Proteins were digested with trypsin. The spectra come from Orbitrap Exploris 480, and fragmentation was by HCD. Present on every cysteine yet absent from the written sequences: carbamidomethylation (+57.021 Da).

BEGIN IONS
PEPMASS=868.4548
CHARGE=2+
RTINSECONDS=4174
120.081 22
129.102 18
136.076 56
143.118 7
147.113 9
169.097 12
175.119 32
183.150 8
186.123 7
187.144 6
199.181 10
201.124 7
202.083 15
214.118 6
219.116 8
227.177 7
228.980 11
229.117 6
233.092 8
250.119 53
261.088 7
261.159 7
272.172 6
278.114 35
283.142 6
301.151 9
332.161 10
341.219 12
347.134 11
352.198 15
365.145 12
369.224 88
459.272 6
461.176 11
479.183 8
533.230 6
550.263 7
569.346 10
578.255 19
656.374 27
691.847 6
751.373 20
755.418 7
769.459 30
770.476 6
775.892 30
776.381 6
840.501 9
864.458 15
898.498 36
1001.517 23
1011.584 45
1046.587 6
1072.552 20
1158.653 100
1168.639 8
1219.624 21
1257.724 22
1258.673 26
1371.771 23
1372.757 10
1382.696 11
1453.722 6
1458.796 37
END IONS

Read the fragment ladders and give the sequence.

The precursor m/z of 868.4548 at charge 2+ translates to a neutral mass of 1734.895 Da.

With water plus a proton (19.018) as the starting point, the y ladder from the C-terminus reads:
y1 175.119: +156.101 = R
y2 272.172: +97.053 = P
y3 369.224: +97.052 = P
y5 569.346: +200.122 = maybe L/I + S, or T + V; order not shown
y6 656.374: +87.028 = S
y7 769.459: +113.085 = L/I
y8 898.498: +129.039 = E
y9 1011.584: +113.086 = L/I
y10 1158.653: +147.069 = F
y11 1257.724: +99.071 = V
y12 1371.771: +114.047 = N
y13 1458.796: +87.025 = S
Subtracting the last y ion from MH+: 277.11 = maybe N + Y; order not shown

With a proton (1.007) as the starting point, the b ladder from the N-terminus reads:
b2 278.114: +277.107 = maybe N + Y; order not shown
b3 365.145: +87.031 = S
b4 479.183: +114.038 = N
b5 578.255: +99.072 = V

Sequence with mass gaps: {277.107}SNVFLELS{200.122}PPR. Mass does not tell L from I, so L stands for either.

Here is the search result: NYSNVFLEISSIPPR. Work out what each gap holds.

NY accounts for the 277.107 gap (calc. 277.106).
SI accounts for the 200.122 gap (calc. 200.116).
Its calculated mass is 1734.894 Da, and the precursor gives 1734.895.

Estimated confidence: firm
Assigned peaks:
imm F: 120.081
imm Y: 136.076
y1: 175.119
internal NV-CO: 186.123
internal IS: 201.124
internal SN: 202.083
internal NV: 214.118
a2: 250.119
b2-NH3: 261.088
internal FL: 261.159
y2: 272.172
b2: 278.114
internal SNV-H2O: 283.142
internal SNV: 301.151
b3-H2O: 347.134
y3-NH3: 352.198
b3: 365.145
y3: 369.224
b4-H2O: 461.176
b4: 479.183
a5: 550.263
y5: 569.346
b5: 578.255
y6: 656.374
y7: 769.459
y8: 898.498
y9: 1011.584
y10: 1158.653
y11: 1257.724
y12: 1371.771
y13: 1458.796